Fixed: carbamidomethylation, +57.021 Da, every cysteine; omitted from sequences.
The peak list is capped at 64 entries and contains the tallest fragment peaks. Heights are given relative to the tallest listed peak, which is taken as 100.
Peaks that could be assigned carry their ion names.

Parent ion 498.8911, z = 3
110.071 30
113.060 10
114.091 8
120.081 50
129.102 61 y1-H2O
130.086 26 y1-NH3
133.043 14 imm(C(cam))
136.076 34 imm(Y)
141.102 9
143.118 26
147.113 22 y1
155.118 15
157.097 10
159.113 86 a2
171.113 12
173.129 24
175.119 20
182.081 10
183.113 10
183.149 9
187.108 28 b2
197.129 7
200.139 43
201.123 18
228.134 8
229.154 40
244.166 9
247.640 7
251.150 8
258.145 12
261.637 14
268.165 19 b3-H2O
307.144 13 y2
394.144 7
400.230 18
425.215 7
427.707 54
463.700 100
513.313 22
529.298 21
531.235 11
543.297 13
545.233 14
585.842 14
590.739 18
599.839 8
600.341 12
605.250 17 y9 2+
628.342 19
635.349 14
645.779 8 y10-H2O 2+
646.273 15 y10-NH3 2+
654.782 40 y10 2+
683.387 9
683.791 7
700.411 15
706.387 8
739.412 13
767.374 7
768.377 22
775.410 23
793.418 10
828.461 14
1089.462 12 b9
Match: SVVYLPNDYVCK with a calcium ion in place of two protons (+37.947 Da); the site is not settled (prob. 40%)

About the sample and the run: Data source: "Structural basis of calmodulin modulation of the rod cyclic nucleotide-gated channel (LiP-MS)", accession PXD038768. Material from Bos taurus was analysed. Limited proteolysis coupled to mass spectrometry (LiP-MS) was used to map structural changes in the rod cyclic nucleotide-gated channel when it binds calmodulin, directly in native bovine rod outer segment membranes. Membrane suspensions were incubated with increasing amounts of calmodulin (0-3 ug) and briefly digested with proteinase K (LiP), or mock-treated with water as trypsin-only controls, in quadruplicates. Experimental condition: material: rod outer segment membranes. The protease here was trypsin. Which instrument and fragmentation? Orbitrap Exploris 480 and HCD.